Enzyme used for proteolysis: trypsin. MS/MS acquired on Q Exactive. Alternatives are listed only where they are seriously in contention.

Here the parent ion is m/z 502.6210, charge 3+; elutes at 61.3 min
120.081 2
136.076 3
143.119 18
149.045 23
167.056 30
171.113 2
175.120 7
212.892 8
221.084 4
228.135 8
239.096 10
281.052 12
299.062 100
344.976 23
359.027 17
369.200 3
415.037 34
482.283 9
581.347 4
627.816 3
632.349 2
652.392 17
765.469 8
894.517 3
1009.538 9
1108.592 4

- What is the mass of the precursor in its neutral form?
  It comes to 1504.841 Da, via (m/z − 1.00728) × 3.

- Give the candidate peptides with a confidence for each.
  GILNVDEIAVLGHR
P(correct): 0.99

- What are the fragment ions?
  175.120	y1
369.200	y3
482.283	y4
581.347	y5
652.392	y6
765.469	y7
894.517	y8
1009.538	y9
1108.592	y10
171.113	b2
143.119	a2

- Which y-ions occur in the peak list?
  y1, y3, y4, y5, y6, y7, y8, y9 and y10.

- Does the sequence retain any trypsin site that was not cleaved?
  Count: 0.